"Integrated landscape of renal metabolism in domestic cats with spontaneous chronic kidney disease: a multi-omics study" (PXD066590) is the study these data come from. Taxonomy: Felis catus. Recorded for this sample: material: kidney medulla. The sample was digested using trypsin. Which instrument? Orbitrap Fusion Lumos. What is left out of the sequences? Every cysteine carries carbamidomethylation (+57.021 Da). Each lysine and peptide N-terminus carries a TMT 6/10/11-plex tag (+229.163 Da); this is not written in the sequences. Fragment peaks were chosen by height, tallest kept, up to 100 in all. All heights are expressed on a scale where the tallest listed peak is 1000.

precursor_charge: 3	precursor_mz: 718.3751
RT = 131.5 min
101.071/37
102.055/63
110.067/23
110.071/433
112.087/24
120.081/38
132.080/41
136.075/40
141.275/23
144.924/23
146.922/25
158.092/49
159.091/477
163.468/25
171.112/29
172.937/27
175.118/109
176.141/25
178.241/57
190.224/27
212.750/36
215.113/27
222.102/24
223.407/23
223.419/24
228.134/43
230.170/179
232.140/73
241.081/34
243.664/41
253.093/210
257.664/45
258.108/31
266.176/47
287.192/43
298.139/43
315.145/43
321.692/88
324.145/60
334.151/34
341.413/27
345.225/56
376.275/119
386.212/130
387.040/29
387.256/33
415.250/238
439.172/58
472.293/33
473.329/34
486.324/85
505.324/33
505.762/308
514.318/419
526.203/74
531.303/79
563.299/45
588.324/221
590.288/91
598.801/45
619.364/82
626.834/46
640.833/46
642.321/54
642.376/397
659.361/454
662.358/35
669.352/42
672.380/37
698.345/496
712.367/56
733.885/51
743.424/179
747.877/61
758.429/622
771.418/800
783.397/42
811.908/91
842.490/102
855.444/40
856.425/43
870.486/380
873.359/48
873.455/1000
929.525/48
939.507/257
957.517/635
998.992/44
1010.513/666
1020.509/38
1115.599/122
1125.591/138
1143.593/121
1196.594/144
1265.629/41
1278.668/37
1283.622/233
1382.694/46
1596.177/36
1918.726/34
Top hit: GQVQEVSWHDVAGWLGR 99%
Modifications: only the fixed ones
Molecular formula: C94[13C]4H146N27[15N]O27
Precursor mass error: +0.8 ppm
Bond coverage: 16 of 16
Protein match: ATP-dependent 6-phosphofructokinase (PFKL, A0ABI7XWV2)
Location: 445-461
Observed mass: 2152.103 Da
Residues the ladder does not order: none
Assignments:
175.118  y1+ +R
232.140  y2+ +G
345.225  y3+ +L
531.303  y4+ +W
588.324  y5+ +G
659.361  y6+ +A
758.429  y7+ +V
873.455  y8+ +D
1010.513  y9+ +H
505.762  y9++
1196.594  y10+ +W
598.801  y10++
1283.622  y11+ +S
642.321  y11++
1382.694  y12+ +V
287.192  b1+ +G
415.250  b2+ +Q
514.318  b3+ +V
642.376  b4+ +Q
771.418  b5+ +E
870.486  b6+ +V
957.517  b7+ +S
1143.593  b8+ +W
640.833  b9++ +H
698.345  b10++ +D
747.877  b11++ +V
783.397  b12++ +A
811.908  b13++ +G
158.092  y1-NH3+
215.113  y2-NH3+
855.444  y8-H2O+
856.425  y8-NH3+
590.288  y10-NH3++
939.507  b7-H2O+
1125.591  b8-H2O+
387.256  a2+
486.324  a3+
743.424  a5+
842.490  a6+
929.525  a7+
1115.599  a8+
712.367  prec-H2O+++
171.112  internal-VA
228.134  internal-QV
253.093  internal-HD
258.108  internal-QE
315.145  internal-AGW
324.145  internal-WH
439.172  internal-WHD
526.203  internal-SWHD
101.071  immonium Q
102.055  immonium E
110.071  immonium H
112.087  immonium R-NH3
159.091  immonium W
230.170  cleaved tag